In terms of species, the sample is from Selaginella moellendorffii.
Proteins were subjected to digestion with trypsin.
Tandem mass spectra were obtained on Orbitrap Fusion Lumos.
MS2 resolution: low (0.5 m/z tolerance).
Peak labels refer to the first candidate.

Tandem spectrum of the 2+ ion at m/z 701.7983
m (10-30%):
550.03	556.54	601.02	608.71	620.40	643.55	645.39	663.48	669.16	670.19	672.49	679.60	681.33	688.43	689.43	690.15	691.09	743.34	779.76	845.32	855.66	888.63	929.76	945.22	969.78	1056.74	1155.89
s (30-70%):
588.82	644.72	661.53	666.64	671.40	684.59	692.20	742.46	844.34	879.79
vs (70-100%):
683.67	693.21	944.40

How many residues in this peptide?
Peptide length = 13 residues.

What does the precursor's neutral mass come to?
(m/z − 1.00728) × 2 = 1401.582 Da.

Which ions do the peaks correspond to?
y4 = 556.54; y5 +D = 671.40; y6 +A = 742.46; y7 +L = 855.66; y8 +N = 969.78; y9 +S = 1056.74; y11 2+ +GS = 601.02; y12 2+ +S = 644.72; b7 = 661.53; prec-H2O 2+ = 693.21; y5 iso1 = 672.49; y6 iso1 = 743.34

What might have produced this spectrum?
DSGSSNLADSM[Oxidation]FR 0.99

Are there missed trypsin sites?
Zero missed sites.

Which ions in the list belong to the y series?
y4, y5, y6, y7, y8, y9, y11 and y12.

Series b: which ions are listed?
b7.

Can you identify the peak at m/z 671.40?
The signal at m/z 671.40 is annotated y5: the last 5 residues (DSMFR), charge 1+.